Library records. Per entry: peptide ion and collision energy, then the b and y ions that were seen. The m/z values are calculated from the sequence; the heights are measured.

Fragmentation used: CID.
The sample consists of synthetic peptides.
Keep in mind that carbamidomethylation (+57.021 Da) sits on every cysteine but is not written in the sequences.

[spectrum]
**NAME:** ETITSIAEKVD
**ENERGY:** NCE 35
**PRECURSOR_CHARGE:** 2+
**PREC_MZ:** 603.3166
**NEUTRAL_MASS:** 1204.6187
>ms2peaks
231.098:30 "b2+"
233.113:100 "y2+"
281.148:20 "y5++"
344.182:50 "b3+"
361.208:190 "y3+"
431.729:20 "y8++"
445.229:60 "b4+"
487.264:470 "b9++"
488.271:110 "y9++"
490.251:240 "y4+"
532.261:80 "b5+"
536.798:1000 "b10++"
538.795:110 "y10++"
561.288:670 "y5+"
645.345:110 "b6+"
674.372:210 "y6+"
716.383:70 "b7+"
761.404:210 "y7+"
845.425:140 "b8+"
862.452:220 "y8+"
973.520:450 "b9+"
975.536:100 "y9+"
1072.589:110 "b10+"
1076.583:10 "y10+"

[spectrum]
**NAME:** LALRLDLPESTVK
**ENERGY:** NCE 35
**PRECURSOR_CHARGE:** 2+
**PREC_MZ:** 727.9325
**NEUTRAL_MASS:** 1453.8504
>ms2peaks
246.181:60 "y2+"
298.213:10 "b3+"
341.716:20 "b6++"
347.229:40 "y3+"
398.258:30 "b7++"
434.261:240 "y4+"
446.784:40 "b8++"
454.314:80 "b4+"
511.306:80 "b9++"
554.822:20 "b10++"
563.304:40 "y5+"
567.398:30 "b5+"
579.330:20 "y10++"
605.346:20 "b11++"
635.872:50 "y11++"
654.880:30 "b12++"
660.356:340 "y6+"
671.390:40 "y12++"
682.425:1000 "b6+"
773.440:570 "y7+"
795.509:710 "b7+"
888.467:70 "y8+"
892.561:30 "b8+"
1001.551:90 "y9+"
1021.604:510 "b9+"
1108.636:80 "b10+"
1209.684:190 "b11+"
1308.752:310 "b12+"

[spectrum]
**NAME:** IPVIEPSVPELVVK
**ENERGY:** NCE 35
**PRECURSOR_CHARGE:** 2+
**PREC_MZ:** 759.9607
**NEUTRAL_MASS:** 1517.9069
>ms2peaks
310.213:130 "b3+"
423.297:60 "b4+"
458.334:30 "y4+"
484.295:30 "y9++"
552.339:270 "b5+"
587.376:20 "y5+"
684.429:140 "y6+"
703.419:320 "y13++"
783.497:20 "y7+"
835.492:60 "b8+"
870.529:30 "y8+"
967.582:1000 "y9+"
1061.588:30 "b10+"
1096.625:320 "y10+"
1174.672:20 "b11+"
1209.709:230 "y11+"
1273.740:30 "b12+"
1308.777:80 "y12+"
1372.809:10 "b13+"